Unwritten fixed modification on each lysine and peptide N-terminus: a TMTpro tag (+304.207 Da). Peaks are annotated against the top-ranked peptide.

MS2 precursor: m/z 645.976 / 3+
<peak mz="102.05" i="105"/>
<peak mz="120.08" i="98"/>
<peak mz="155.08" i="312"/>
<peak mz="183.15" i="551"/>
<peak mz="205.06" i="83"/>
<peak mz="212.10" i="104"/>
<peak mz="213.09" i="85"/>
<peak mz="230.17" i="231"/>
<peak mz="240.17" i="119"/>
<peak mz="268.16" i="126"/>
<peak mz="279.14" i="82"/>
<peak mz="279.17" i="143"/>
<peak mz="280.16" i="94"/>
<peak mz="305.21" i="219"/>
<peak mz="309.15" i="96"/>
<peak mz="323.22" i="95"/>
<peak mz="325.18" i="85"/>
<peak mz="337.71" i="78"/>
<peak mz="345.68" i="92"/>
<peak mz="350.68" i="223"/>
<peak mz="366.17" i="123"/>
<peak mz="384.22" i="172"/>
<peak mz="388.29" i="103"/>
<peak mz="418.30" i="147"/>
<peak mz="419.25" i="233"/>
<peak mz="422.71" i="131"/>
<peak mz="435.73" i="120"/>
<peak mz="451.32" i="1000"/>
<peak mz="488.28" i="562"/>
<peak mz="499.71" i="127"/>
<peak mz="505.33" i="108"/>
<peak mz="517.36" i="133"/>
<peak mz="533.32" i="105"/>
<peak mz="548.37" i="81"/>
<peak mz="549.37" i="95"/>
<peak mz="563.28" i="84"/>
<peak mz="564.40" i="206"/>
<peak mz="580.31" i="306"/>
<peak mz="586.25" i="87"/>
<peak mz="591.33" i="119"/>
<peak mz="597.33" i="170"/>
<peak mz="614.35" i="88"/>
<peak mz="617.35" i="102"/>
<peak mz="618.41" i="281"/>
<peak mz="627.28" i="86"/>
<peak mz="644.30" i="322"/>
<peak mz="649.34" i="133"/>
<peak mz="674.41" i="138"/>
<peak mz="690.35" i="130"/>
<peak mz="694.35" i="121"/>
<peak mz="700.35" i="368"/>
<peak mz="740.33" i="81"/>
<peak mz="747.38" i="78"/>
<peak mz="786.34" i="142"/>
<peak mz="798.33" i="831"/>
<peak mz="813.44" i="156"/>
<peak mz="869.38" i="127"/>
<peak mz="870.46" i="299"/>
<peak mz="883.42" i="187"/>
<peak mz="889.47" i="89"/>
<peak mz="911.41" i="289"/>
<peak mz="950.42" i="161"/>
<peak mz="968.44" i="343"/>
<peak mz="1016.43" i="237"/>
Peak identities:
m/z 279.14: y2
m/z 644.30: y6
m/z 419.25: b1
m/z 586.25: b2
m/z 798.33: b4
m/z 911.41: b5
m/z 968.44: b6
m/z 580.31: y6-CH4SO
m/z 627.28: y6-NH3
m/z 694.35: y8-CH4SO
m/z 488.28: b2-H3PO4
m/z 700.35: b4-H3PO4
m/z 813.44: b5-H3PO4
m/z 870.46: b6-H3PO4
m/z 950.42: b6-H2O
m/z 883.42: a5
m/z 212.10: internal GGP
m/z 268.16: internal LGP
m/z 309.15: internal PPN
m/z 325.18: internal GPIG
m/z 366.17: internal GPPN
m/z 305.21: tag ion
Peptide: NS[Phospho]PDLGPIGGPPNGM[Oxidation]L
Posterior probability: 90%
Runners-up: -
Modified residues: phosphorylation on S2 and oxidation on M15
Matched intensity: 43%
Bond coverage: 7 of 15
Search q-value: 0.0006
Order taken from the database: P3-D4, P7-G10, P11-G14, M15-L16

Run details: Recorded for this sample: fraction: 5. Digestion was done with trypsin. Fragmentation technique: HCD.